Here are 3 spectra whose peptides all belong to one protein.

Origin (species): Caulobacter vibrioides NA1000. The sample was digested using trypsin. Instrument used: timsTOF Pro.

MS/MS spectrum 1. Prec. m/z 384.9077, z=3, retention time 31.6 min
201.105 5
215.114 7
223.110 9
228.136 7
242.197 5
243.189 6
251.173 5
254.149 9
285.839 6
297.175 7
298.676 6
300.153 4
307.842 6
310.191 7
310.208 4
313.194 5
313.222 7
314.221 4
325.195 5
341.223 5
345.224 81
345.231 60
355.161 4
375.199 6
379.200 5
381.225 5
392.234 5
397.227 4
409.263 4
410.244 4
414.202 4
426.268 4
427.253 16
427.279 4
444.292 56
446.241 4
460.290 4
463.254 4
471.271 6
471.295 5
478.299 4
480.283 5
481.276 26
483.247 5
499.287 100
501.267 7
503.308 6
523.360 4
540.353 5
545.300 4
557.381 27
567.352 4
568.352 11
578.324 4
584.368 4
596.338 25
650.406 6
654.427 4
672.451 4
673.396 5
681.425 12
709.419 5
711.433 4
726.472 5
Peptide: GELKAPIVIGR
Confidence: secure, 99%
Next best: nothing close
Matched peaks: y3 345.224, y4 444.292, y5 557.381, y6 654.427, y8²⁺ 427.279, b3 300.153, b5 499.287, b6 596.338, b6²⁺ 298.676, b7 709.419, y2-NH3 215.114, y5-NH3 540.353, b4-H2O 410.244, b5-H2O 481.276, b6-H2O 578.324, a5 471.295, a7 681.425, int LKA 313.222

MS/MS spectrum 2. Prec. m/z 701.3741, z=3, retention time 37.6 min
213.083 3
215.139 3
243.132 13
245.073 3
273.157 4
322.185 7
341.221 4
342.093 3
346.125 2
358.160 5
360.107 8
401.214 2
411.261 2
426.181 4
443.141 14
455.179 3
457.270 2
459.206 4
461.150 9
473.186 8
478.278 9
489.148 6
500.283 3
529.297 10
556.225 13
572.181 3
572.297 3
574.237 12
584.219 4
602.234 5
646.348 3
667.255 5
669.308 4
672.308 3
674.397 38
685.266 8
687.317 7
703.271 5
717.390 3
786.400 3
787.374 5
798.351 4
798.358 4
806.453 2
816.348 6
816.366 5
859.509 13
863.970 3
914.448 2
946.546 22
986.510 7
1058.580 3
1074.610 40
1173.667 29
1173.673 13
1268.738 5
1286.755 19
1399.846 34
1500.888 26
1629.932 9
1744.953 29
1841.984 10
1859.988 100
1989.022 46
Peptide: LEDDETLLVQSGKPVGVFR
Confidence: secure, 99%
Next best: nothing close
Matched peaks: y2 322.185, y4 478.278, y6 674.397, y8 859.509, y9 946.546, y10 1074.610, y11 1173.673, y12 1286.755, y13 1399.846, y14 1500.888, y15 1629.932, y16 1744.953, y17 1859.988, y18 1989.022, b2 243.132, b3 358.160, b4 473.186, b5 602.234, b6 703.271, b7 816.366, y10-NH3²⁺ 529.297, y12-H2O 1268.738, y15-H2O²⁺ 806.453, y16-H2O²⁺ 863.970, y17-H2O 1841.984, y18-NH3²⁺ 986.510, b4-H2O 455.179, b5-H2O 584.219, b6-H2O 685.266, b7-H2O 798.351, a2 215.139, a5 574.237, int SGK 273.157, int LVQ 341.221, int DET 346.125, int QSGK 401.214, int DETL 459.206, int DDET 461.150, int EDDE 489.148, int PVGVF 500.283

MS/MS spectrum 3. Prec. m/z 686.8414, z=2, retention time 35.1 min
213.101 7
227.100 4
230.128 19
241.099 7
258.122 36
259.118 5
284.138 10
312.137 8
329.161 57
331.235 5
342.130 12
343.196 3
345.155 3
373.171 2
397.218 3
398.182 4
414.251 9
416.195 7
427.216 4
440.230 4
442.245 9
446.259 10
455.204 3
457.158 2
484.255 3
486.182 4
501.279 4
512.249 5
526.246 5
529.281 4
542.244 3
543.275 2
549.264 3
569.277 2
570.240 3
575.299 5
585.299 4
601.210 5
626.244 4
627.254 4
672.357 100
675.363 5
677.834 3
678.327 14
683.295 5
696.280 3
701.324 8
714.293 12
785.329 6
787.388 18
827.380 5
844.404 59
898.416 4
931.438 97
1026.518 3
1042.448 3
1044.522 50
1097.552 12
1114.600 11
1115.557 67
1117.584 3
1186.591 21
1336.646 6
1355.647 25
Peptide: WAALSGDPEDIAK
Confidence: secure, 99%
Next best: nothing close
Matched peaks: y3 331.235, y4 446.259, y5 575.299, y6 672.357, y7 787.388, y8 844.404, y9 931.438, y10 1044.522, y11 1115.557, y12 1186.591, b2 258.122, b3 329.161, b4 442.245, b5 529.281, b7 701.324, b10 1042.448, y8-NH3 827.380, y10-H2O 1026.518, y11-H2O 1097.552, a2 230.128, a4 414.251, a5 501.279, prec-H2O²⁺ 677.834, prec-NH3²⁺ 678.327, int DPE 342.130, int AALS 343.196, int LSGD 373.171, int DPED 457.158

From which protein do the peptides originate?
Urocanate hydratase (hutU, B8H2R9).

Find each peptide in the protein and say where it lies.
LEDDETLLVQSGKPVGVFR (73-91), WAALSGDPEDIAK (361-373), GELKAPIVIGR (430-440).

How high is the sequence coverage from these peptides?
8% coverage, from 43 of 554 residues.